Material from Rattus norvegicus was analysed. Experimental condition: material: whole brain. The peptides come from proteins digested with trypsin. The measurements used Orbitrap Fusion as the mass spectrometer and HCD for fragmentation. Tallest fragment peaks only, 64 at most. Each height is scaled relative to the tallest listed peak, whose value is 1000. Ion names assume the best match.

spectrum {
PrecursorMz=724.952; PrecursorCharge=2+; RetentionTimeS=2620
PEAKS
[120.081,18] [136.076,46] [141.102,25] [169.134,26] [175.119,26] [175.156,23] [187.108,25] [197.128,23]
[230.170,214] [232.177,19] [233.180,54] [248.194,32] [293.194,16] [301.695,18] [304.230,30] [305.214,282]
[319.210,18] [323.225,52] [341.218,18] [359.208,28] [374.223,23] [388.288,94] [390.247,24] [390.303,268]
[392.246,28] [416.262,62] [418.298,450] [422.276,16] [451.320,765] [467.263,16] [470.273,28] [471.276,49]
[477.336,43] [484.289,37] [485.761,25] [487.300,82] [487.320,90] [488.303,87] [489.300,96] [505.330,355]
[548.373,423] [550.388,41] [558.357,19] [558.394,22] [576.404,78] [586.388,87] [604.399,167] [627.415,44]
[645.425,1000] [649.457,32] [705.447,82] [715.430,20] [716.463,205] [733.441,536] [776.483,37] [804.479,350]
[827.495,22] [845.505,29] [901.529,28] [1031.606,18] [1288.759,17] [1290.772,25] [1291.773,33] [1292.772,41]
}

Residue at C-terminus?
The residue is lysine (K).

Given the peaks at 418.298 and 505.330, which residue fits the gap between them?
The difference is 87.032, which corresponds to serine (S), residue mass 87.032.

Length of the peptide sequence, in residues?
The peptide has 8 residues.

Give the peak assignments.
451.32 = y1 +K[+304.2071], 548.37 = y2 +P, 645.43 = y3 +P, 716.46 = y4 +A, 845.51 = y5 +E, 1031.61 = y7 +SV, 418.30 = b1 +[+304.2071]-L, 505.33 = b2 +S, 604.40 = b3 +V, 733.44 = b4 +E, 804.48 = b5 +A, 901.53 = b6 +P, 627.42 = y3-H2O, 827.50 = y5-H2O, 487.32 = b2-H2O, 586.39 = b3-H2O, 715.43 = b4-H2O, 390.30 = a1, 477.34 = a2, 576.40 = a3, 705.45 = a4, 776.48 = a5, 187.11 = internal SV, 305.21 = whole tag

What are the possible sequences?
[+304.2071]-LSVEAPPK[+304.2071] (almost certain, 99%)